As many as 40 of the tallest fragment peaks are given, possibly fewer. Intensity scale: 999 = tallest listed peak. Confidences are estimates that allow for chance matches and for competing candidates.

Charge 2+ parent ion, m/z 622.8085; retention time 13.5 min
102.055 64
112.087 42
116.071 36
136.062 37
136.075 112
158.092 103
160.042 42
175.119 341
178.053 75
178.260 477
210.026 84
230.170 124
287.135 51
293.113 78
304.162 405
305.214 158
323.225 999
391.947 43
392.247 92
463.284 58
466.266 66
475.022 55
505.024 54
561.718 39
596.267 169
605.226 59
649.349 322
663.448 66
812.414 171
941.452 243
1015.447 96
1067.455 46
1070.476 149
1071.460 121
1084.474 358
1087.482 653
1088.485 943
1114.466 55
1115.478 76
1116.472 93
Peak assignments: y1 at 175.119; y2 at 304.162; y4 at 596.267; b1 at 392.247; b2 at 463.284; b4 at 649.349; b5 at 812.414; b6 at 941.452; y1-NH3 at 158.092; y2-NH3 at 287.135; imm. E at 102.055; imm. R-NH3 at 112.087; imm. Y at 136.075; intact tag at 305.214
Best candidate: (tmtpro)-SAGEYEER (secure)
Mods: a TMTpro tag on the N-terminus | Formula: C46[13C]7H82N12[15N]2O20 | Theoretical neutral mass: 1243.6005 Da | Share of listed intensity explained: 32% | Backbone bonds with an ion: 6 of 7 | Protein: Smoothelin (Smtn, Q921U8) | Location: 101-108

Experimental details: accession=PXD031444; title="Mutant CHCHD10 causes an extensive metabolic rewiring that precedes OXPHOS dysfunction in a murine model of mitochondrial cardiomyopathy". organism=Mus musculus. Digestion protease: trypsin. Spectra were acquired by HCD fragmentation; the instrument was Orbitrap Fusion Lumos.